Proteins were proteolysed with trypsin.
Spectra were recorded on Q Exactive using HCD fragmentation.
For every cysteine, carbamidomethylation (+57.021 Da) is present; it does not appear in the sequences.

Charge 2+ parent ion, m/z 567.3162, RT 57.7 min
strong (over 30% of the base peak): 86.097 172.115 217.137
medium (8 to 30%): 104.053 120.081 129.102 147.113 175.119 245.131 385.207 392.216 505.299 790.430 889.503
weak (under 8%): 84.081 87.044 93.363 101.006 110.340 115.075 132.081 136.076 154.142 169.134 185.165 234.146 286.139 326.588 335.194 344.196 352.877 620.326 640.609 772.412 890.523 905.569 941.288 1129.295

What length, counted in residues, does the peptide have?
Length: 11 residues.

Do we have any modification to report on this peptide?
No modification to report.

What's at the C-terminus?
Lysine (K)

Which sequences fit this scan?
MIVGLDIGTSK
Estimated confidence: confident

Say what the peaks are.
84.081 [K-NH3 immonium], 86.097 [L/I immonium], 104.053 [M immonium], 129.102 [y(1)-H2O], 147.113 [y(1)], 217.137 [a(2)], 234.146 [y(2)], 245.131 [b(2)], 286.139 [int GLD], 335.194 [y(3)], 385.207 [int VGLD], 392.216 [y(4)], 505.299 [y(5)], 620.326 [y(6)], 790.430 [y(8)], 889.503 [y(9)]

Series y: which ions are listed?
y1, y2, y3, y4, y5, y6, y8 and y9.

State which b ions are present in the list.
b2.

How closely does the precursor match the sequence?
Taking 567.3154 as the calculated m/z, the error equals +1.5 ppm.

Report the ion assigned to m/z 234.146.
At m/z 234.146 the ion is y(2), which denotes the last 2 residues (SK), charge 1+.